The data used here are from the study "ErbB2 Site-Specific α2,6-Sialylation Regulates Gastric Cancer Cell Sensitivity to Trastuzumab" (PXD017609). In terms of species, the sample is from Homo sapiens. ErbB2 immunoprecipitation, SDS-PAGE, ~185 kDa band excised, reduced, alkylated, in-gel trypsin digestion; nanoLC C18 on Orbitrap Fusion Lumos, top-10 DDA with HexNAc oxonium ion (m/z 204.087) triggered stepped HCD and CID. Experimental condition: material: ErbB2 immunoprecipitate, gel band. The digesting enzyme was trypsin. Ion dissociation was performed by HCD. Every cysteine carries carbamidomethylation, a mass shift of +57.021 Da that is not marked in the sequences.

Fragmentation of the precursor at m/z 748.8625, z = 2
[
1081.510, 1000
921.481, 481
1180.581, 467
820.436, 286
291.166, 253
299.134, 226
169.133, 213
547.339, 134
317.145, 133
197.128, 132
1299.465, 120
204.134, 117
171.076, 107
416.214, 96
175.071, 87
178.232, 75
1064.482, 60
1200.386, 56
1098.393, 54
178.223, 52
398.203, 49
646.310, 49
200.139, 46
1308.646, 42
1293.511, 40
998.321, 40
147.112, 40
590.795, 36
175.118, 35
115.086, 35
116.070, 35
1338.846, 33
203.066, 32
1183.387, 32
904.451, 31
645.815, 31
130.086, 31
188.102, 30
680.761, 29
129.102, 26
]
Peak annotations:
175.118	y1
547.339	y4
820.436	y7
921.481	y8
1081.510	y9
1180.581	y10
590.795	y10^2+
1308.646	y11
317.145	b3
416.214	b4
904.451	y8-NH3
1064.482	y9-NH3
645.815	y11-H2O^2+
646.310	y11-NH3^2+
171.076	b2-H2O
299.134	b3-H2O
398.203	b4-H2O
Assignment: STQVCTGTDMKLR, probability 0.99
Matched intensity: 67%
Bond coverage: 7 of 12
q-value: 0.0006
Source protein: Receptor tyrosine-protein kinase erbB-2 (ERBB2, P04626)
Residues: 22-34
Taxon: Homo sapiens
Precursor neutral mass: 1495.710 Da
Termini: one end was not made by the enzyme
Residues the ladder does not order: S1-T2, G7-D9, M10-L12